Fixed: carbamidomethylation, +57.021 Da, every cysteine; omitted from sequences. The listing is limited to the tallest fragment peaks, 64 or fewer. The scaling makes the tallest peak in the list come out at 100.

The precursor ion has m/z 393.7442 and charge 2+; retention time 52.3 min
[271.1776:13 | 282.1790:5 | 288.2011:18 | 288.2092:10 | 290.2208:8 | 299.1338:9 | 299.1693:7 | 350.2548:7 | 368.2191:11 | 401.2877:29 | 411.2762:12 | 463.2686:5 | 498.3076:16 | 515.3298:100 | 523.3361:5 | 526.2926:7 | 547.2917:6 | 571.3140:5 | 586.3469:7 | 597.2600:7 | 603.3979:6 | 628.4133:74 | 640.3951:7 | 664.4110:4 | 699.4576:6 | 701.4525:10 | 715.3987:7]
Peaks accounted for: 515.3298 -> y4, 628.4133 -> y5, 401.2877 -> y3, 288.2011 -> y2, 498.3076 -> y4-NH3, 271.1776 -> y2-NH3, 299.1693 -> internal ALN, 699.4576 -> y6
Peptide call: SALNLLR, high, 99%
Elemental formula: C34H63N11O10; Calculated mass: 785.4759 Da; Mass error: -2.7 ppm; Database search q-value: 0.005; Neutral mass: 785.474 Da; Order not shown by the fragments: L6-R7

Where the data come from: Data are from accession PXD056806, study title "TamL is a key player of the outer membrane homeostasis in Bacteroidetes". The material is from Flavobacterium johnsoniae. Sample conditions: medium: CYE medium. The proteins underwent trypsin digestion. Instrument used: timsTOF Pro.